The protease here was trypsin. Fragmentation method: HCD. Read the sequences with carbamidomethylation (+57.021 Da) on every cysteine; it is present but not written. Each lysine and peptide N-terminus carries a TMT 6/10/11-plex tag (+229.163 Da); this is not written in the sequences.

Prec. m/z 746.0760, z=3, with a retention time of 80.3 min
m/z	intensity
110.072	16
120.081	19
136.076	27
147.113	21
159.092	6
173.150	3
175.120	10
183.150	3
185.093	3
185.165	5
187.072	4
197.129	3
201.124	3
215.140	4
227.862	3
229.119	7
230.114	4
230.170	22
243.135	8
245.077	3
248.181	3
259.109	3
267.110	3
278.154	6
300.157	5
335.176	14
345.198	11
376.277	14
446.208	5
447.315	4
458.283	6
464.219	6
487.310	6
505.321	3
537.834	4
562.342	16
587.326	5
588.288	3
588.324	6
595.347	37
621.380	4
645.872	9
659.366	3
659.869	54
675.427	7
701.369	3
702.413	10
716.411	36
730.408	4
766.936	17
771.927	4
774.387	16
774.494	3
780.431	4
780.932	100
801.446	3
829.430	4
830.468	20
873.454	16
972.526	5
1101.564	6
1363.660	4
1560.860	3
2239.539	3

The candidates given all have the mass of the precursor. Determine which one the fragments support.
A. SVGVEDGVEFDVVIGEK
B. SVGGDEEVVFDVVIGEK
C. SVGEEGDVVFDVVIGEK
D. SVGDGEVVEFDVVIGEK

The answer is D.

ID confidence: 99%
Fragment ions:
120.081,imm F
230.170,whole tag
376.277,y1
487.310,y2-H2O
505.321,y2
562.342,y3
588.324,b4
675.427,y4
774.387,b6
774.494,y5
873.454,b7
972.526,b8
1101.564,b9
1363.660,b11